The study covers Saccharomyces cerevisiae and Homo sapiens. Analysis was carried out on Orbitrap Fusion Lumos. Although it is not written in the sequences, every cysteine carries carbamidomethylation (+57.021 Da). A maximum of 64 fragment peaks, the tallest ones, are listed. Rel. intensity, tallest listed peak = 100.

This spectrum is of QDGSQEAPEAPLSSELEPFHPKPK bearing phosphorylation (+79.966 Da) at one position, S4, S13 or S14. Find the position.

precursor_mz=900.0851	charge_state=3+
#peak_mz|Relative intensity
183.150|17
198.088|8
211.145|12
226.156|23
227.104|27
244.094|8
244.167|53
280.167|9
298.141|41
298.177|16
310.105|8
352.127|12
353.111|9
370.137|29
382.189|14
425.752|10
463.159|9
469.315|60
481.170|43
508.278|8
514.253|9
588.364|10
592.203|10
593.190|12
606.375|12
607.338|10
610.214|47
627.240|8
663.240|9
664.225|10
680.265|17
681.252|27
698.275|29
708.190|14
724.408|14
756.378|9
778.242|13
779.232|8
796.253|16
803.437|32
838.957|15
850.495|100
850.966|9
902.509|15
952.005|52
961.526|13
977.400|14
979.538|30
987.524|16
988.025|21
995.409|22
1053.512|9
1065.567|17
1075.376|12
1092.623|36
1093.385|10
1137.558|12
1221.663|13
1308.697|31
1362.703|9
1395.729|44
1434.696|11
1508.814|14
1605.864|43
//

The peptide is QDGS[+79.9663]QEAPEAPLSSELEPFHPKPK; the site is S4. The modification must be on S4, not on S13, to fit y17++ at 952.005, y12 at 1395.729 and y14 at 1605.864. Checked against y17++ at 952.005, y12 at 1395.729 and y14 at 1605.864: S4 fits, no fit for S14.

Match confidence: 0.99
Peaks accounted for:
mz,ion
850.495,y7
469.315,y4
244.167,y2
952.005,y17++
1395.729,y12
1605.864,y14
298.141,internal EAP
1092.623,y9
803.437,y14++
1308.697,y11
979.538,y8
370.137,b4-H3PO4
698.275,b7-H3PO4
227.104,internal PE
226.156,y2-H2O
995.409,b10-H3PO4
988.025,y18++ iso1
183.150,internal PL-CO
298.177,internal PLS
987.524,y18++
796.253,b7
838.957,y15++
382.189,internal PFH
708.190,b6-NH3
1508.814,y13
778.242,b7-H2O
961.526,y8-H2O
1221.663,y10
606.375,y5
1075.376,b10-H2O
211.145,internal PL
607.338,internal PFHPK
425.752,y7++
1093.385,b10
514.253,internal PLSSE
280.167,internal PLS-H2O
627.240,b6-H3PO4
508.278,internal PEAPL
779.232,b7-NH3
244.094,b2